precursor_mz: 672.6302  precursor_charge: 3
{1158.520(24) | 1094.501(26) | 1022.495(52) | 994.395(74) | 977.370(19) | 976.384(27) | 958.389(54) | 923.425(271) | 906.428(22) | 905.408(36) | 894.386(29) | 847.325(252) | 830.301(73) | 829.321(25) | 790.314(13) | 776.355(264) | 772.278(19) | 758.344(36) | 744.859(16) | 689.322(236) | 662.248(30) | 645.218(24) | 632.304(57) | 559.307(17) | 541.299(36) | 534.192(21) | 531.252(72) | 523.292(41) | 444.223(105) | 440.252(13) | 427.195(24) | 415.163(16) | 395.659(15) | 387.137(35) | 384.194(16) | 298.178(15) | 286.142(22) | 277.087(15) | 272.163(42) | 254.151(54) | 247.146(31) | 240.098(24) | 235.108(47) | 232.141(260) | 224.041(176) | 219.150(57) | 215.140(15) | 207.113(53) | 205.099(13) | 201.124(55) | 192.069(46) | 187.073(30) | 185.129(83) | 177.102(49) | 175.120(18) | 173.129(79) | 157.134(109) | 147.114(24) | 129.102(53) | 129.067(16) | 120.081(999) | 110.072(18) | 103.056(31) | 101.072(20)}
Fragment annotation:
| m/z | ion |
|---|---|
| 120.081 | immonium F |
| 923.425 | y_9 |
| 776.355 | y_8 |
| 232.141 | y_2 |
| 847.325 | b_7 |
| 689.322 | y_7 |
| 444.223 | y_4 |
| 994.395 | b_8 |
| 830.301 | b_7-17 |
| 531.252 | y_5 |
| 632.304 | y_6 |
| 219.150 | FV-28 internal |
| 207.113 | FS-28 internal |
| 1022.495 | y_10 |
| 177.102 | GF-28 internal |
| 235.108 | FS internal |
| 905.408 | y_9-18 |
| 758.344 | y_8-18 |
| 387.137 | b_3-17 |
| 247.146 | FV internal |
| 662.248 | b_5 |
| 976.384 | b_8-18 |
| 829.321 | b_7-18 |
| 645.218 | b_5-17 |
| 427.195 | y_4-17 |
| 240.098 | b_2-17 |
| 286.142 | TSP internal |
| 534.192 | QM[Oxidation]EE internal |
| 101.072 | a_1 |
| 977.370 | b_8-17 |
| 175.120 | y_1 |
| 277.087 | M[Oxidation]E internal |
| 790.314 | b_6 |
| 205.099 | GF internal |
Putative peptide: QQM[Oxidation]EEQGFVFSGTSPDGR
Reliability: high
Calculated monoisotopic mass: 2014.8691 Da
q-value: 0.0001
Species: Bacillus subtilis
Residues whose order the peaks leave open: Q1-E5, P15-D16

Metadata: The analysed material came from Bacillus subtilis subsp. subtilis str. 168. Sample details: strain: 168. Digestion was done with trypsin. Instrument of acquisition: Q Exactive.